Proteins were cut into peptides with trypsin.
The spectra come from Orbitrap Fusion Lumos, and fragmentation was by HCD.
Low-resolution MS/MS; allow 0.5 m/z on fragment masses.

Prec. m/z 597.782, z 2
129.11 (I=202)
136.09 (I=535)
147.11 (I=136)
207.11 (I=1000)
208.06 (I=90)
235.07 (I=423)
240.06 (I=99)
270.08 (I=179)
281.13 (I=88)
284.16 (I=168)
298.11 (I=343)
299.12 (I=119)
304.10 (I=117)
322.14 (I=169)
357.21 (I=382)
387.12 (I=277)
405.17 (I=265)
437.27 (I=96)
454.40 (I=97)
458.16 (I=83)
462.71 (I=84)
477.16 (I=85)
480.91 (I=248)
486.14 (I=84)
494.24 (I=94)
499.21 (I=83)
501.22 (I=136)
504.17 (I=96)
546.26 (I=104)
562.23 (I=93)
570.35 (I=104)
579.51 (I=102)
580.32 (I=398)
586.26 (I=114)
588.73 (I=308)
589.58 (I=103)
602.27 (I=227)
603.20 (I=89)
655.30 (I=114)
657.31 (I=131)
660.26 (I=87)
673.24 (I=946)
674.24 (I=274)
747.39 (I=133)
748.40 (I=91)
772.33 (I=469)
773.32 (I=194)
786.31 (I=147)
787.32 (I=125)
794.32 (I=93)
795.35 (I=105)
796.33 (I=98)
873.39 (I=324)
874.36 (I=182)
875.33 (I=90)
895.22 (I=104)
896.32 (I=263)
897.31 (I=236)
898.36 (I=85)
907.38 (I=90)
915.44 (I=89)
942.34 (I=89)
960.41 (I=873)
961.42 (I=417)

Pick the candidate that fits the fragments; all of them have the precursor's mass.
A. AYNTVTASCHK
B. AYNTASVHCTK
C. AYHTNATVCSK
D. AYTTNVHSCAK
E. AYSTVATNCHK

Answer: E (AYSTVATNCHK).

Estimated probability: 99%
Interpreted peaks: 129.11: y1-H2O, 136.09: Y immonium, 147.11: y1, 207.11: a2, 235.07: b2, 284.16: y2, 304.10: b3-H2O, 322.14: b3, 387.12: y3, 405.17: b4-H2O, 437.27: y8++, 480.91: y9++, 494.24: a5, 501.22: y4, 504.17: b5-H2O, 562.23: y10++, 588.73: parent-H2O++, 602.27: y5, 603.20: y5 13C, 655.30: y6-H2O, 673.24: y6, 674.24: y6 13C, 772.33: y7, 773.32: y7 13C, 873.39: y8, 874.36: y8 13C, 960.41: y9, 961.42: y9 13C